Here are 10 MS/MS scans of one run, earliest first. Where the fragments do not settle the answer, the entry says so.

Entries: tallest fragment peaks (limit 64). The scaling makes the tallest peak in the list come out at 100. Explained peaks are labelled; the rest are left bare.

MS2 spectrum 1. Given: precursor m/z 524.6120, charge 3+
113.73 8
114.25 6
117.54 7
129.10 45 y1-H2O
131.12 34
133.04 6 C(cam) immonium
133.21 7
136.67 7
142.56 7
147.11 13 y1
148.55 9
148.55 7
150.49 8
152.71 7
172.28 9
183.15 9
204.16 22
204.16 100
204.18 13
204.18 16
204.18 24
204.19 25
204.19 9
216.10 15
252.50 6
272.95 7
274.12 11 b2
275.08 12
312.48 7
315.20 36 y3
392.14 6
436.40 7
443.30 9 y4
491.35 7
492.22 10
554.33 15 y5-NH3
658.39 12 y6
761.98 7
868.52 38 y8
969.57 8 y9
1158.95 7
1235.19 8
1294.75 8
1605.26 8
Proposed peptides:
- IC[+57.0215]NSQTPLSQKPAK (prob. 0.99)
PTMs: carbamidomethylation on C2 | Share of listed intensity explained: 30% | Backbone bonds with an ion: 7 of 13 | Measured neutral mass: 1570.814 Da

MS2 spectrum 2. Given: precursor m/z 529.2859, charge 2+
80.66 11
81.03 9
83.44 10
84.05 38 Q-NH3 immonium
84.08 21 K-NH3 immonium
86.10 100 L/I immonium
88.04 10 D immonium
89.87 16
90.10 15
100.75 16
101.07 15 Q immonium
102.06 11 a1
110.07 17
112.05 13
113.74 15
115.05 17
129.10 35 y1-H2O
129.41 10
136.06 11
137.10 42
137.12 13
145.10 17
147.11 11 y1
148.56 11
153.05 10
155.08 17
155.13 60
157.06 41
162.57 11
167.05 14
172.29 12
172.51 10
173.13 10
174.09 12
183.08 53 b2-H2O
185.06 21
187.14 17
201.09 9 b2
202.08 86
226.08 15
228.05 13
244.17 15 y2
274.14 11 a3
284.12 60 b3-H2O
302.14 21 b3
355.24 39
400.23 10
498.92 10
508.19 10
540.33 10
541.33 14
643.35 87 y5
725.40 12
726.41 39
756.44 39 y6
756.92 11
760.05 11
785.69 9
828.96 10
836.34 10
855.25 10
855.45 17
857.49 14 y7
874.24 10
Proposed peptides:
- [+42.0106]-SATIDQRPK (prob. 0.65)
- another sequence or form (prob. 0.35)
Measured neutral mass: 1056.557 Da

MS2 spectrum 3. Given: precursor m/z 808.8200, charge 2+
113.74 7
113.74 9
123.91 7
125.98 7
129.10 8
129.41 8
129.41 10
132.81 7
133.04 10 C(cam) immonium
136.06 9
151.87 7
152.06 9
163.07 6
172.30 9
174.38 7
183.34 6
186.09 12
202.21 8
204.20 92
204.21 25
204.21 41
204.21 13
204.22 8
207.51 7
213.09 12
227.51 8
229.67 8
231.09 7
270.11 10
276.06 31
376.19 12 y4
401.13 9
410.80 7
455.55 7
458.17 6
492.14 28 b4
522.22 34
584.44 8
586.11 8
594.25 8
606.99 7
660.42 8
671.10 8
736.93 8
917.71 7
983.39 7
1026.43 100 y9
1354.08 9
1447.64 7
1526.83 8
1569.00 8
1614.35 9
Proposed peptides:
- TDC[+57.0215]DVPEYC[+57.0215]TGGSR (prob. 0.60)
- another sequence or form (prob. 0.40)
Measured neutral mass: 1615.625 Da

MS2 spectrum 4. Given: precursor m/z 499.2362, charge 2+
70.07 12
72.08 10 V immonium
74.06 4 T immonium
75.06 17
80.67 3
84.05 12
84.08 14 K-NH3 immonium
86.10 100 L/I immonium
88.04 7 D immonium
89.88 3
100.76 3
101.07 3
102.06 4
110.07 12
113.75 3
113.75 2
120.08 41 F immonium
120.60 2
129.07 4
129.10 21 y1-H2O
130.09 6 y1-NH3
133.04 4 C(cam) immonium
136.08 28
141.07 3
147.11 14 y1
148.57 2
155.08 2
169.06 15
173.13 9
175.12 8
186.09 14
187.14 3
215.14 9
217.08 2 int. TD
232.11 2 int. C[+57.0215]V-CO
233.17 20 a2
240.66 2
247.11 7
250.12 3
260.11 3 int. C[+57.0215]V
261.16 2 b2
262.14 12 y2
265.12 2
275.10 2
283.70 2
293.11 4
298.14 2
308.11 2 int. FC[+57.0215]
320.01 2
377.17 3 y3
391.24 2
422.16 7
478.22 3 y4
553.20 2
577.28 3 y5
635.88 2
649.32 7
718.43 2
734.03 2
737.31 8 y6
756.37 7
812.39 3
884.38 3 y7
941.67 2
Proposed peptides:
- IFC[+57.0215]VTDDK (prob. 0.99)
PTMs: carbamidomethylation on C3 | Share of listed intensity explained: 55% | Backbone bonds with an ion: 7 of 7 | Measured neutral mass: 996.458 Da

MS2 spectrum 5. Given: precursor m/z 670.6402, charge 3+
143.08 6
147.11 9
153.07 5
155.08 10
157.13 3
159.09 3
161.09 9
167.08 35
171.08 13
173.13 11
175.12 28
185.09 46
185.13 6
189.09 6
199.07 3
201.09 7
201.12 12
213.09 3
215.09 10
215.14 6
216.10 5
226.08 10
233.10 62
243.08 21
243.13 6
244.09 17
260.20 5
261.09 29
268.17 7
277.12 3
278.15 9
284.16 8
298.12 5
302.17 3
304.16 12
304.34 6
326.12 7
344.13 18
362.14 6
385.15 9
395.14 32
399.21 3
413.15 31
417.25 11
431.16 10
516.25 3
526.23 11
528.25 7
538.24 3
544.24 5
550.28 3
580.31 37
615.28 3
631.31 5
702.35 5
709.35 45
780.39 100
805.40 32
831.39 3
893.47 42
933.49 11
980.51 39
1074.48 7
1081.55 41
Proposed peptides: no confident match
Measured neutral mass: 2008.899 Da
Some peaks fit a peptide that may have been co-isolated: EMTSLAEYIER, charge 2, m/z 671.32; its peaks: 175.12 [y1]; 261.09 [b2]; 304.16 [y2]; 362.14 [b3]; 417.25 [y3]; 580.31 [y4]; 709.35 [y5]; 780.39 [y6]; 893.47 [y7]; 980.51 [y8]; 1081.55 [y9]

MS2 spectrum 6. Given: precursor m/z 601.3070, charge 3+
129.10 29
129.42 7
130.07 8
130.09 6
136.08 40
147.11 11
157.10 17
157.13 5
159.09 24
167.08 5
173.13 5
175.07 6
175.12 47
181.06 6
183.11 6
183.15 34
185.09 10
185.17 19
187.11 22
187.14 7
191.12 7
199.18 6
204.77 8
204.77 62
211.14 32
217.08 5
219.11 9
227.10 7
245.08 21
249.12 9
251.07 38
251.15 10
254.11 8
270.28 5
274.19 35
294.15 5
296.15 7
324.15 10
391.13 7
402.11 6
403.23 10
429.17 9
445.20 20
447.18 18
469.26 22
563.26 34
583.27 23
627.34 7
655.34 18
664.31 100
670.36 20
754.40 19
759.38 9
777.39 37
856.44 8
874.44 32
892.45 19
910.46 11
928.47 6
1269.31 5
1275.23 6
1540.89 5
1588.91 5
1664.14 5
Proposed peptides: no reliable match
Measured neutral mass: 1800.899 Da

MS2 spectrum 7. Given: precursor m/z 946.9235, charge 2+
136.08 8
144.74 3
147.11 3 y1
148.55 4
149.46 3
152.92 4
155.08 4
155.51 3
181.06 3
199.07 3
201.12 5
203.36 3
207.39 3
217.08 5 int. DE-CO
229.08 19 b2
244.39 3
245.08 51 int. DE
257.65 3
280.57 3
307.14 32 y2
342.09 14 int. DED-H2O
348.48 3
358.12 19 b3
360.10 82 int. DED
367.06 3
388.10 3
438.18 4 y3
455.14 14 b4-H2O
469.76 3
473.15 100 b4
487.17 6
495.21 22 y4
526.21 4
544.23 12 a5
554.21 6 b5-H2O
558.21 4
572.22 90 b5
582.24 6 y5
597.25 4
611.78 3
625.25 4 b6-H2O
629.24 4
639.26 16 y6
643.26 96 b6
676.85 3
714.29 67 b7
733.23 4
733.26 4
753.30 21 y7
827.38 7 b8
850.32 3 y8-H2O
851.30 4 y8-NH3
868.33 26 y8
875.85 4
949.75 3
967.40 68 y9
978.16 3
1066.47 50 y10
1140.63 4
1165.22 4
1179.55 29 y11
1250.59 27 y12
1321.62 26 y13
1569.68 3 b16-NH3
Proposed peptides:
- [+42.0106]-ADEDVAALVVDNGSGMC[+57.0215]K (prob. 0.99)
PTMs: acetylation on the N-terminus and carbamidomethylation on C17 | Share of listed intensity explained: 88% | Backbone bonds with an ion: 16 of 17 | Measured neutral mass: 1891.832 Da

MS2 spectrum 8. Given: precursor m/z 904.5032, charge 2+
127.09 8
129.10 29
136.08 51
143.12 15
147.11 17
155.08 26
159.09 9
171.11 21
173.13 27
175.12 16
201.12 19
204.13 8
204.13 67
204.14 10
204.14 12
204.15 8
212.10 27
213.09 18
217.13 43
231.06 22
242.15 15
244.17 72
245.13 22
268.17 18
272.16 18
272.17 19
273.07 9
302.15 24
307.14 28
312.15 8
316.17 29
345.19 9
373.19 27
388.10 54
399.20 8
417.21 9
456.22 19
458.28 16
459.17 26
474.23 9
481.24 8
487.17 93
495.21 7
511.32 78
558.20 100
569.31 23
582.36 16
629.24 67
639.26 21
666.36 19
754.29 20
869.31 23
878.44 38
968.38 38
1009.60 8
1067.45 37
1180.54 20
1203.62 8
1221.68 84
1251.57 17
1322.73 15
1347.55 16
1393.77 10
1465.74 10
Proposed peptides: unidentified
Measured neutral mass: 1806.992 Da

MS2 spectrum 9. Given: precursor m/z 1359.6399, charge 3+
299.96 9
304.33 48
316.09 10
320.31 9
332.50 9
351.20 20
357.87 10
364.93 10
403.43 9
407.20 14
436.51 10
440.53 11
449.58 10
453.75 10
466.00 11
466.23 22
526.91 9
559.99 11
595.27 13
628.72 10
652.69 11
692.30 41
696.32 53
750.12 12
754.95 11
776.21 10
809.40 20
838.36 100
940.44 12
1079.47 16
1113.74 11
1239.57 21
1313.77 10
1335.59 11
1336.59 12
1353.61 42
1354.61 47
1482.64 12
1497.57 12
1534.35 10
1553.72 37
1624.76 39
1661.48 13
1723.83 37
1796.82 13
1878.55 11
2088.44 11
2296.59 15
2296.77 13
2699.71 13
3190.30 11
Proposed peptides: unassigned
Measured neutral mass: 4075.898 Da

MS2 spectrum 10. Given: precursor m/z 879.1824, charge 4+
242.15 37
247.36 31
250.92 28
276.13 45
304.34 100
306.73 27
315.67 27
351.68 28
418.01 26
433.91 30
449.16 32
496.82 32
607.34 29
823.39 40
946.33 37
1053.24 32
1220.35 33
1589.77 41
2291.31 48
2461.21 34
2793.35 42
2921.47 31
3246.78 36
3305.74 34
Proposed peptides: no reliable match
Measured neutral mass: 3512.700 Da

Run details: Digestion: trypsin. The peptides were measured on Q Exactive.